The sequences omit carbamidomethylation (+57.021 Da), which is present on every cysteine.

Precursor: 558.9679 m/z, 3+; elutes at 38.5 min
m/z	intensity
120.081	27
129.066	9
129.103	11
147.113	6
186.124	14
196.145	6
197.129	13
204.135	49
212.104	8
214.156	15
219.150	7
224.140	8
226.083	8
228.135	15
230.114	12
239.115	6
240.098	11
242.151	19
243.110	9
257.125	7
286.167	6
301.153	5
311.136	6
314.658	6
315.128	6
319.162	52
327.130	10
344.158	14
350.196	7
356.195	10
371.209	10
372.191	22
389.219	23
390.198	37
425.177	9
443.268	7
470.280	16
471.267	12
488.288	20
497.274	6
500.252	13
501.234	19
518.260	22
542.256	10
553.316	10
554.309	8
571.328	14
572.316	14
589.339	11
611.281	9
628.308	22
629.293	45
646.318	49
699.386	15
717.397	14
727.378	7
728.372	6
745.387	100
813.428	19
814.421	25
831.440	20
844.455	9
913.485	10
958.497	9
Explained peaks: y1 +K (147.113), y2 +G (204.135), y3 +N(deam) (319.162), y4 +A (390.198), y5 +Q (518.260), y6 +Q (646.318), y7 +V (745.387), y8 +V (844.455), y9 +N (958.497), b2 +QL (242.151), b3 +F (389.219), b4 +V (488.288), b5 +T (589.339), b6 +Q (717.397), b7 +N (831.440), y1-H2O (129.103), y2-H2O (186.124), y3-H2O (301.153), y5-NH3 (501.234), y6-NH3 (629.293), b2-H2O (224.140), b3-H2O (371.209), b3-NH3 (372.191), b4-H2O (470.280), b4-NH3 (471.267), b5-H2O (571.328), b6-H2O (699.386), b7-H2O (813.428), b8-NH3 (913.485), a2 (214.156), int. TQ-H2O (212.104), int. VQ (228.135), int. TQ (230.114), int. QN (243.110), int. QQ (257.125), int. TQN (344.158), int. VQQ (356.195), imm F (120.081)
Best hit: QLFVTQNVVQQAN(deam)GK
Confidence: 99%
Chemical formula: C73H119N21O24
Calculated monoisotopic mass: 1673.8737 Da
Share of listed intensity explained: 76%
Cleavages seen: 13 of 14
Protein: Cell division cycle protein 20 homolog B (CDC20B, Q86Y33)
Location: 167-181
Organism: Homo sapiens

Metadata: Sampled organism(s): Homo sapiens. The digesting enzyme was trypsin. Frag. method: HCD.